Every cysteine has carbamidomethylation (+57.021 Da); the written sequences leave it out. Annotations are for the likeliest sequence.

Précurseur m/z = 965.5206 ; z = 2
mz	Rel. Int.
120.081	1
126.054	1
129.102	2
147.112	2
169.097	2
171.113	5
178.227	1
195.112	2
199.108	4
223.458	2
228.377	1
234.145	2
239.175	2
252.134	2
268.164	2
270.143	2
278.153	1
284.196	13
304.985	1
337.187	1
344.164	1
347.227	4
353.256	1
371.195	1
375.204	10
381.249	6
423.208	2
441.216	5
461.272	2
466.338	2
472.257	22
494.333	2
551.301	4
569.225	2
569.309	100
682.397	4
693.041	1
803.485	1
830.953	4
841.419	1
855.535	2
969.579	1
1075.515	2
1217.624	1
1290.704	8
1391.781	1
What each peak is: y1 at 147.112; y2 at 234.145; y3 at 347.227; y8 at 855.535; y9 at 969.579; y12 at 1290.704; y13 at 1391.781; y16++ at 830.953; b2 at 199.108; b3 at 270.143; b11 at 1075.515; y1-H2O at 129.102; b3-H2O at 252.134; a2 at 171.113
Peptide candidates: {"TPAPATTPSHNPLANILSK": "firm"}
Elemental formula: C85H140N24O27
Monoisotopic mass: 1929.0320 Da
Error: -2.8 ppm
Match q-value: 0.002
Source protein: Regulation of nuclear pre-mRNA domain-containing protein 2 (Rprd2, Q6NXI6)
Organism: Mus musculus
Precursor neutral mass: 1929.027 Da
Residues whose order the peaks leave open: T1-P2, P4-T6, P8-H10, P12-I16

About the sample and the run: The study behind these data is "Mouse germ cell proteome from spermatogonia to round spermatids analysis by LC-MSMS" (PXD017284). The sample is from Mus musculus. Experimental condition: material: male germ cells; fraction: fraction 5. Digest: trypsin. MS/MS on Q Exactive HF, fragmentation by HCD.